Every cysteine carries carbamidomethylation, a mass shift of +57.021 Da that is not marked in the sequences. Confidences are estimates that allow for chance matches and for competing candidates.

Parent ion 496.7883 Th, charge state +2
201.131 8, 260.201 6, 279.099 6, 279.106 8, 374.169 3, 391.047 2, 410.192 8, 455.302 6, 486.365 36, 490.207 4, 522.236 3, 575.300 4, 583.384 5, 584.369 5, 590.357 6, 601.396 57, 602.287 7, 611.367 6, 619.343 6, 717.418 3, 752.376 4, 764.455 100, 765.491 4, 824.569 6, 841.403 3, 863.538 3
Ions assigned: 260.20 y2 | 486.37 y4 | 601.40 y5 | 764.46 y6 | 863.54 y7 | 583.38 y5-H2O | 584.37 y5-NH3 | 374.17 b3-H2O | 602.29 b5-H2O | 279.10 internal YD
Top candidate: EVYDLLLK (0.99)
Chemical formula: C47H77N9O14
Calculated mass: 991.5590 Da
Mass error: +3.1 ppm
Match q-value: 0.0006
Source protein: Putative NADH:ubiquinone oxidoreductase 39 kDa subunit (CHLRE_10g434450v5, Q6V506)
Taxon: Chlamydomonas reinhardtii
Observed mass: 991.562 Da
Order not fixed by the main ion series: L7-K8

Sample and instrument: Origin (species): Chlamydomonas reinhardtii. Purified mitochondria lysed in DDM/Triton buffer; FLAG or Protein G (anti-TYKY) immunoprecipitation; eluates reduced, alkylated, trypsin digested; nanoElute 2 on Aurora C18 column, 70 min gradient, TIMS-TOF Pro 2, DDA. The sample: material: purified mitochondria; extract: immunoprecipitation eluate. Enzyme used for proteolysis: trypsin. Measured on Q Exactive.